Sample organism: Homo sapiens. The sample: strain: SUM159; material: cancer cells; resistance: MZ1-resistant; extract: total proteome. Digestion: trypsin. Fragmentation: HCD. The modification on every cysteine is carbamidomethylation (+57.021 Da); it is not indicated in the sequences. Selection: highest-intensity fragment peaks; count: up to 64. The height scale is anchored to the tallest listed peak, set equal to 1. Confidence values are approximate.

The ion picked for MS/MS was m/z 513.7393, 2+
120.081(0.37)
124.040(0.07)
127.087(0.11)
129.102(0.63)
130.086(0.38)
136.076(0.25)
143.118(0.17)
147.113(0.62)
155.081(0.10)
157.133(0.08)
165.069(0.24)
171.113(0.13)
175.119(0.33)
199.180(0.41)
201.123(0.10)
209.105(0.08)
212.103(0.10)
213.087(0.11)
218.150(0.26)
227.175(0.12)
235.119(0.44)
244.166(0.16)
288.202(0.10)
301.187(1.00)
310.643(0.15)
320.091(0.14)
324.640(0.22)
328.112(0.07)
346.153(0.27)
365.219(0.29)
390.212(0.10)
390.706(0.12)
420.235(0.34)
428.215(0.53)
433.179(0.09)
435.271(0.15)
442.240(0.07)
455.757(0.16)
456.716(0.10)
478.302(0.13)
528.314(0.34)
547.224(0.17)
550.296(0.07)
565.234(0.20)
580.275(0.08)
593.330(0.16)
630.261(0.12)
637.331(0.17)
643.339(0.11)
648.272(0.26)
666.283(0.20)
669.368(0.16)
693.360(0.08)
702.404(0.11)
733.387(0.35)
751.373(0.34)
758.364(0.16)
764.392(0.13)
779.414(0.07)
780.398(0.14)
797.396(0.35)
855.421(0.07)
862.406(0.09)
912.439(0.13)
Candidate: M[Oxidation]QNSDFLR
Confidence in the match: high
Modified residues: oxidation on M1; Calculated monoisotopic mass: 1025.4600 Da; Mass error: +3.9 ppm; Bonds covered: 6 of 7; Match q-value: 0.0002; Protein's organism: Homo sapiens; Stretches of unproven order: M1-Q2
What each peak is: 120.08 Imm-F | 175.12 y1 | 212.10 b2-CH4SO | 288.20 y2 | 435.27 y3 | 550.30 y4 | 637.33 y5 | 751.37 y6 | 862.41 y7-NH3
Likely interfering peptide: LGPDDPNVAK [z=2] - 147.11 y1 | 171.11 b2 | 218.15 y2 | 528.31 y5 | 643.34 y6 | 758.36 y7 | 855.42 y8 | 912.44 y9